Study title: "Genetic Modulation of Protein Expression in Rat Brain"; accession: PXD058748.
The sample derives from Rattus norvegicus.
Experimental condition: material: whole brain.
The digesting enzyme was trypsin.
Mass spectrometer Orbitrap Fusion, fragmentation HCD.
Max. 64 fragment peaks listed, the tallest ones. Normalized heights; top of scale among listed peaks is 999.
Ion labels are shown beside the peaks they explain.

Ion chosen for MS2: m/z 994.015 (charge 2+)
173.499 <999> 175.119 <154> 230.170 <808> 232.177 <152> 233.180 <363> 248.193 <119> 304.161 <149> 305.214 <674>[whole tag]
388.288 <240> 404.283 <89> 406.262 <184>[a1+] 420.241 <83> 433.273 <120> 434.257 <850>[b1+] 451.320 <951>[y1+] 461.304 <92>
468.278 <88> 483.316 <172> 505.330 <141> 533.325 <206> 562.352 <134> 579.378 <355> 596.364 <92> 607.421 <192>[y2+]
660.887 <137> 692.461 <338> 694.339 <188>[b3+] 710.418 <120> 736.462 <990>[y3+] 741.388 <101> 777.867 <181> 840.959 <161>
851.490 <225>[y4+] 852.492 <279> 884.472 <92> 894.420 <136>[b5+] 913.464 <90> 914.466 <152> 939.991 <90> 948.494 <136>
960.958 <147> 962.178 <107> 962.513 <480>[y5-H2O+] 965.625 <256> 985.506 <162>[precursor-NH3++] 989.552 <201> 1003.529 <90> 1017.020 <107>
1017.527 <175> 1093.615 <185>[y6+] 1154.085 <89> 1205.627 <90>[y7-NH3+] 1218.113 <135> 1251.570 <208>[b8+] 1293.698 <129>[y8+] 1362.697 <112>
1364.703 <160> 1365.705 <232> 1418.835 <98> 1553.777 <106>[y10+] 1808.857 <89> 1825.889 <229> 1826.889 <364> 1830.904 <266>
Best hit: [+304.2071]-EMEAELEDERK[+304.2071]
Chance of being right: 99%
Chemical formula: C71[13C]14H141N17[15N]4O30S; Matched intensity: 38%; Bond coverage: 7 of 10; Protein match: Myosin-9 (Myh9, Q62812); Location: 1594-1604; Order taken from the database: M2-E3, A4-E5, L6-E7